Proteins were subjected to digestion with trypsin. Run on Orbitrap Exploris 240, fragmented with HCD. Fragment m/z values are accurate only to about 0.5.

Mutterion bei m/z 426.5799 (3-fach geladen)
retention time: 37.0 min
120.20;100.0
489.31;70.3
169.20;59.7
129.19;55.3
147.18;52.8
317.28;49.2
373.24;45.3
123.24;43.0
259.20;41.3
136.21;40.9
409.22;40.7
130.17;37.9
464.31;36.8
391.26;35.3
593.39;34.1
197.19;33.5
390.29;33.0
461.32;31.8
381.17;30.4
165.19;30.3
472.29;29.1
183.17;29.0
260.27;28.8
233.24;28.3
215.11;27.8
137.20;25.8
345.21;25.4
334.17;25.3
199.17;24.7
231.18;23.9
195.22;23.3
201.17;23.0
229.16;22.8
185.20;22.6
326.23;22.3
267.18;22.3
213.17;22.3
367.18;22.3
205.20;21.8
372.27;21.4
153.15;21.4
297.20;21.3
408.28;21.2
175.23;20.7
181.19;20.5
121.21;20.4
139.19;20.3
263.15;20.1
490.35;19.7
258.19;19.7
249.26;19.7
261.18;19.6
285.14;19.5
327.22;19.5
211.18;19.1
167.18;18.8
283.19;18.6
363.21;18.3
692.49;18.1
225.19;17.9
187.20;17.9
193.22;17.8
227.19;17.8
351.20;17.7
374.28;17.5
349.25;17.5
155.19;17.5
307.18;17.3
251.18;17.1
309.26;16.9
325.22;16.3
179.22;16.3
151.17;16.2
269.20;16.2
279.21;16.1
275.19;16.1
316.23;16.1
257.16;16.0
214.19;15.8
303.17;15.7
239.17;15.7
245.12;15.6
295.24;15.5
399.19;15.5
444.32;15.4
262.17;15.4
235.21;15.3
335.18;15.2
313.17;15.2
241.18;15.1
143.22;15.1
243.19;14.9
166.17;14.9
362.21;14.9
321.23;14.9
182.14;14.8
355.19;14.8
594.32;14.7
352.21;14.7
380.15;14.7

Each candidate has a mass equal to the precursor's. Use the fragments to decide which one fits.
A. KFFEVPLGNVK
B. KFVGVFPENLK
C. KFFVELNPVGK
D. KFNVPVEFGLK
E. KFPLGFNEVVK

Select D (KFNVPVEFGLK). Count the b and y ions that match: 4 for A, 5 for B, 5 for C, 13 for D and 6 for E.

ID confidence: firm, 99%
Labelled peaks:
147.18  y1
260.27  y2
317.28  y3
464.31  y4
593.39  y5
297.20  y5++
692.49  y6
390.29  b3
489.31  b4
129.19  y1-H2O
258.19  b2-H2O
259.20  b2-NH3
372.27  b3-H2O
373.24  b3-NH3
472.29  b4-NH3 or b8-H2O++
120.20  immonium F
490.35  b4 iso1
594.32  y5 iso1